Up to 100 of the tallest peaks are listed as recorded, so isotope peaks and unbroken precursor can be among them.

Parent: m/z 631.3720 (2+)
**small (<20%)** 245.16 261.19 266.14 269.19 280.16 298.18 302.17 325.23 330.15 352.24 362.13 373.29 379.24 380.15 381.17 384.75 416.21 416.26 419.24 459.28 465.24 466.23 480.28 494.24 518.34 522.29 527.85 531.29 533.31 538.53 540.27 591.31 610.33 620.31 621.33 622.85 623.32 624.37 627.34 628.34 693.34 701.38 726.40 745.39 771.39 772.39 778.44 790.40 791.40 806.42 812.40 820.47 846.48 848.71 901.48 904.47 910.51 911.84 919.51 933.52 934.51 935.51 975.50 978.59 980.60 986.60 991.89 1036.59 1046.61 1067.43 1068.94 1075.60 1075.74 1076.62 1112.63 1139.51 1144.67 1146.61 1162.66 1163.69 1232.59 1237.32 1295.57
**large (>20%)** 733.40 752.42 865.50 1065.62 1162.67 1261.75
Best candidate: VPSLLTDYILK - almost certain, 99%
Molecular formula: C60H100N12O17
Calculated mass: 1260.7329 Da
Precursor error: -2.8 ppm
Backbone bonds with an ion: 7 of 10
From protein: Fasciculation and elongation protein zeta-2 (FEZ2, Q9UHY8)
Location: 338-348
Taxon: Homo sapiens
Stretches of unproven order: T6-D7, I9-K11
Marked peaks: b3-H2O+ = 266.14, internal PSL = 298.18, y3+ = 373.29, internal TDY = 380.15, y4-H2O+ = 518.34, y9++ = 533.31, p-NH3++ = 622.85, b7+ = 726.40, y6+ = 752.42, y7+ = 865.50, y8+ = 978.59, y9+ = 1065.62, y10-H2O+ = 1144.67, y10+ = 1162.67, p+ = 1261.75

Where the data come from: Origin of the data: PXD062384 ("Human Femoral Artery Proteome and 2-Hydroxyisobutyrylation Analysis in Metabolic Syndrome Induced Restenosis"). Sample origin: Homo sapiens. The sample was digested using trypsin. The spectra were recorded on timsTOF Pro. These are deconvoluted peaks, so an ion of higher charge, the precursor included, can appear at its 1+ m/z.